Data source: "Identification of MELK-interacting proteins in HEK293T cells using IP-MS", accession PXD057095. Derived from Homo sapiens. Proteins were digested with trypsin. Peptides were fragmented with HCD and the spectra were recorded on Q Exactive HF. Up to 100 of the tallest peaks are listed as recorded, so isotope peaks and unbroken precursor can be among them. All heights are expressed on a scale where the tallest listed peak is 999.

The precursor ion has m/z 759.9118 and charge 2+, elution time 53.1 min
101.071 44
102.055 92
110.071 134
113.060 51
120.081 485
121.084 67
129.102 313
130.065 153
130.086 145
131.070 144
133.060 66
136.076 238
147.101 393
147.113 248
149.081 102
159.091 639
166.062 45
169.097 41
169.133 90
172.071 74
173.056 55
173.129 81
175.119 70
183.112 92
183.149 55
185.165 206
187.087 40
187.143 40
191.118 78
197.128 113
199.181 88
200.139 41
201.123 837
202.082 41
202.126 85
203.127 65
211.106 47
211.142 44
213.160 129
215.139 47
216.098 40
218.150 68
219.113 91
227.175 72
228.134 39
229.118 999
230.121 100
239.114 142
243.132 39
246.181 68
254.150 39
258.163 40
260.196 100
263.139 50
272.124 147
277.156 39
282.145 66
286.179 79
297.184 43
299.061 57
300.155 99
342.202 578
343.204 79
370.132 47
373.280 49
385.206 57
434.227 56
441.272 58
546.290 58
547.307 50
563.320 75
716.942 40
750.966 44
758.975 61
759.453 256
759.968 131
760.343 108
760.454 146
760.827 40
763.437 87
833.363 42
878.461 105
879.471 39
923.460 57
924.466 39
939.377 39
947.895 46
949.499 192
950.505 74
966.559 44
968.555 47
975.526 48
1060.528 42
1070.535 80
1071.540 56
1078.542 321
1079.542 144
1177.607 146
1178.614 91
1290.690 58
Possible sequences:
1. DILVEADSLW[Dioxidation]VVK (prob. 90%)
Monoisotopic mass: 1517.7977 Da | Error: +7.4 ppm | Backbone bonds with an ion: 9 of 12 | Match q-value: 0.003 | Taxon: Homo sapiens | Neutral mass: 1517.809 Da
Peak assignments:
| m/z | ion |
|---|---|
| 147.113 | y1 |
| 246.181 | y2 |
| 563.320 | y4 |
| 763.437 | y6 |
| 878.461 | y7 |
| 949.499 | y8 |
| 1078.542 | y9 |
| 1177.607 | y10 |
| 1290.690 | y11 |
| 229.118 | b2 |
| 342.202 | b3 |
| 441.272 | b4 |
| 129.102 | y1-H2O |
| 130.086 | y1-NH3 |
| 546.290 | y4-NH3 |
| 1060.528 | y9-H2O |
| 211.106 | b2-H2O |
| 201.123 | a2 |
| 185.165 | internal-LV-CO |
| 199.181 | internal-IL-CO |
| 213.160 | internal-LV |
| 227.175 | internal-IL |
| 282.145 | internal-VEA-H2O |
| 300.155 | internal-VEA |
| 102.055 | immonium E |
| 159.091 | immonium W |
| 202.126 | a2 iso1 |
| 230.121 | b2 iso1 |
| 343.204 | b3 iso1 |
| 879.471 | y7 iso1 |
| 950.505 | y8 iso1 |
| 1079.542 | y9 iso1 |
| 1178.614 | y10 iso1 |